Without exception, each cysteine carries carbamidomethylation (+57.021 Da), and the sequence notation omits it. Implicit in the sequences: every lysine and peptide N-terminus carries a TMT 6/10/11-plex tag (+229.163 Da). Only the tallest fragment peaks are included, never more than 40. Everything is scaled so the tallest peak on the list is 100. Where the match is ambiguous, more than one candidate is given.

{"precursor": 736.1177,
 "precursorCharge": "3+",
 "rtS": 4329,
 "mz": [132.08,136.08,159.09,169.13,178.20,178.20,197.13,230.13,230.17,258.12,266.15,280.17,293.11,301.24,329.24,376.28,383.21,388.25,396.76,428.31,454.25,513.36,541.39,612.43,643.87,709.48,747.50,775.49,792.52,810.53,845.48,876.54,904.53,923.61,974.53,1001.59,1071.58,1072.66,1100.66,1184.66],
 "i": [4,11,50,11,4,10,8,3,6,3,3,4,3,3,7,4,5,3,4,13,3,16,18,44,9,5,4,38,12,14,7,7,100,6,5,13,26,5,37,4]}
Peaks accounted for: {"845.48": "y8", "974.53": "y9 +E", "1071.58": "y10 +P", "1184.66": "y11 +L", "513.36": "b3 +LGI", "709.48": "b5 +PV", "810.53": "b6 +T", "923.61": "b7 +I", "792.52": "b6-H2O", "230.17": "cleaved tag"}
Candidate: LGIPVTIVLPEGTSVQVVR, probability 0.90
Mods: only the fixed ones
Error: +0.6 ppm
Share of listed intensity explained: 19%
Bonds covered: 8 of 18
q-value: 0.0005

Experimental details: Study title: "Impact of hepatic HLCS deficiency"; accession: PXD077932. The sample under study is from Mus musculus. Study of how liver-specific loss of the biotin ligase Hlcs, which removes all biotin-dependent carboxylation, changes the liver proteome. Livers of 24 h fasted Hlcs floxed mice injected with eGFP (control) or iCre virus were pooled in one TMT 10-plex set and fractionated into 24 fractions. The sample: run type: fraction series; material: liver; genotype: Hlcs floxed; time: 24 h fasted; tmt mix: eGFP-injected control and iCre-injected Hlcs liver knockout; fraction: 12. The peptides come from proteins digested with trypsin. The instrument in this experiment was Orbitrap Fusion Lumos; ions were fragmented by HCD.